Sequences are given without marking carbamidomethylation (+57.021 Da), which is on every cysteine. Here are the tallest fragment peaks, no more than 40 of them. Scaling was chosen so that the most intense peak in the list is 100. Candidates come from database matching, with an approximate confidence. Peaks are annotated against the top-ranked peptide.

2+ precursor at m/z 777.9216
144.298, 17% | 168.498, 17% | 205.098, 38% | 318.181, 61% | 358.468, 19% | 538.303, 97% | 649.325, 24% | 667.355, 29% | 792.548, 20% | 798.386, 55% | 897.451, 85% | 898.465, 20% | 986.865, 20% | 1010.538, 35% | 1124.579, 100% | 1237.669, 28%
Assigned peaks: 538.303: y4, 798.386: y6, 897.451: y7, 1010.538: y8, 1124.579: y9, 1237.669: y10, 205.098: b2, 318.181: b3
Assignment: FGLLNIVMEPFFK
Chance of being right: 0.99
Lower-ranked matches: none in contention
PTMs: none | Formula: C77H115N15O17S | Calculated mass: 1553.8316 Da | Precursor error: -1.9 ppm | Share of listed intensity explained: 75% | Backbone bonds with an ion: 7 of 12 | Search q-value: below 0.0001 | Order not shown by the fragments: F1-G2, M8-E9, P10-K13

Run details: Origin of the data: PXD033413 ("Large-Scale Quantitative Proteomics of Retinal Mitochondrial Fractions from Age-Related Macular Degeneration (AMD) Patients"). The biological material was derived from Homo sapiens. The sample: material: retinal pigment epithelium, organelle-enriched fraction; clinical group: early AMD (Minnesota Grading System stage 2). Cleavage enzyme: trypsin. Mass spectrometer: Orbitrap Fusion Lumos.